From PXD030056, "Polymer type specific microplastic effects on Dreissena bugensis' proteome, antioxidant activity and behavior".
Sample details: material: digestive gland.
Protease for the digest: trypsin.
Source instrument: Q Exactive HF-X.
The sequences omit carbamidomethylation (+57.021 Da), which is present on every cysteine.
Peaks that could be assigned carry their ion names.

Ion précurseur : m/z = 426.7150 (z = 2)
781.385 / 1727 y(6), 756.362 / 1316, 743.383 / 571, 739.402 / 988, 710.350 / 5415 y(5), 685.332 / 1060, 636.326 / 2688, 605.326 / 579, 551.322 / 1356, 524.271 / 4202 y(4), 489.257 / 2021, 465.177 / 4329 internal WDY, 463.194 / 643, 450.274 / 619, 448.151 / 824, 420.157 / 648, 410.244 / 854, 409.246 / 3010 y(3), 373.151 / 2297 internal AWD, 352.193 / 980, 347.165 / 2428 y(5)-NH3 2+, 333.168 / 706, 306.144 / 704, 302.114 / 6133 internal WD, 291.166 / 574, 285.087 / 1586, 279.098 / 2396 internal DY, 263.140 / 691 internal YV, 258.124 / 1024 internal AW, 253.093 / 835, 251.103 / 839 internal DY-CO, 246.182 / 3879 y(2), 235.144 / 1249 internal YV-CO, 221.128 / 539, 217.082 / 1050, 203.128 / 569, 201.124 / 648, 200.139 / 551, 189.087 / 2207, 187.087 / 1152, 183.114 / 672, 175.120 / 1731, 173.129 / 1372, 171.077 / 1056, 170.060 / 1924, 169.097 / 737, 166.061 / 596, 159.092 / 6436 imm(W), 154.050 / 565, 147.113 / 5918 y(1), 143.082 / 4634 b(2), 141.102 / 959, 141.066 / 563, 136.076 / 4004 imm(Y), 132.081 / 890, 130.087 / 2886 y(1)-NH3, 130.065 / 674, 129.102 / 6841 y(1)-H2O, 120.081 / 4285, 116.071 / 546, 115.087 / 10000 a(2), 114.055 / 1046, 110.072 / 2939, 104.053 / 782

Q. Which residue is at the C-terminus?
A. Lysine, i.e. K.

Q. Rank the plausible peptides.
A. AAWDYVK 99%

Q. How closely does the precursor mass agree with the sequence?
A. Calc. m/z 426.7162, error -2.7 ppm.